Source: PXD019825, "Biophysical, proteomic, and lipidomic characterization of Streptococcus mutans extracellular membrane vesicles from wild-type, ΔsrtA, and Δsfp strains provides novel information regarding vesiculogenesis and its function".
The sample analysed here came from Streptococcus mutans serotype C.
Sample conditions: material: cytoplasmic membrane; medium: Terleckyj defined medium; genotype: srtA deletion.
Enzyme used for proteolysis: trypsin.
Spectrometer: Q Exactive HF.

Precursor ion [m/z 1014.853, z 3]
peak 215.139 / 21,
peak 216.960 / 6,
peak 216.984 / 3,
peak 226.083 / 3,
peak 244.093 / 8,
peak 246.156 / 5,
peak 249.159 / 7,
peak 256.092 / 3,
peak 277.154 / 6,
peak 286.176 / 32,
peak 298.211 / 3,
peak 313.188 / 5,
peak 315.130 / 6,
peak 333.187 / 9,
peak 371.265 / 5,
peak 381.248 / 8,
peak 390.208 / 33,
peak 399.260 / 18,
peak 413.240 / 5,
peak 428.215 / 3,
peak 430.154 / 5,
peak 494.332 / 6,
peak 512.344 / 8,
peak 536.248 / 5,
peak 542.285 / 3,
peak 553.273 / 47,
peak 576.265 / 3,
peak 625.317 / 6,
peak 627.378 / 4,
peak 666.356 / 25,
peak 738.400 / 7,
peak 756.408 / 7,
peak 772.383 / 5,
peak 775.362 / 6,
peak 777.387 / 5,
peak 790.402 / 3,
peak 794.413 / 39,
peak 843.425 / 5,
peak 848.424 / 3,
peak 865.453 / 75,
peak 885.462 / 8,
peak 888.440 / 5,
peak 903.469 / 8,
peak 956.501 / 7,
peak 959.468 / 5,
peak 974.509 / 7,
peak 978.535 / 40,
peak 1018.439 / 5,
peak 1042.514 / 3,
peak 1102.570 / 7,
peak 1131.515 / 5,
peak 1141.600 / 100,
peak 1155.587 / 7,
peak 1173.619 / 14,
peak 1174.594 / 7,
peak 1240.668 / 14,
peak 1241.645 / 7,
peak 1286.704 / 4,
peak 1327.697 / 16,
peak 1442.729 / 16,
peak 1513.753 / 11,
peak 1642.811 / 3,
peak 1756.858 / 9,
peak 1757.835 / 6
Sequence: TIALLDEFAQALNEADSVYLAQIYGSAR
Match confidence: 99%
Monoisotopic mass: 3041.5346 Da
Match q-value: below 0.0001
Protein match: UDP-N-acetylmuramate--L-alanine ligase (murC, Q8DSP4)
Taxon: Streptococcus mutans
Measured neutral mass: 3041.537 Da
Peaks accounted for: {"215.139": "b2", "226.083": "internal-NE-18", "244.093": "internal-NE", "246.156": "y2", "249.159": "internal-YL-28", "277.154": "internal-YL", "286.176": "b3", "298.211": "internal-IAL", "313.188": "internal-QAL", "315.130": "internal-NEA", "333.187": "y3", "371.265": "a4", "381.248": "b4-18", "390.208": "y4", "399.260": "b4", "413.240": "internal-ALLD", "428.215": "internal-ALNE", "430.154": "internal-NEAD", "494.332": "b5-18", "512.344": "b5", "536.248": "y5-17", "553.273": "y5", "627.378": "b6", "666.356": "y6", "738.400": "b7-18", "756.408": "b7", "777.387": "y7-17", "794.413": "y7", "848.424": "y8-17", "865.453": "y8", "885.462": "b8-18", "956.501": "b9-18", "974.509": "b9", "978.535": "y9", "1102.570": "b10", "1141.600": "y10", "1173.619": "b11", "1240.668": "y11", "1286.704": "b12", "1327.697": "y12", "1442.729": "y13", "1513.753": "y14", "1642.811": "y15", "1756.858": "y16"}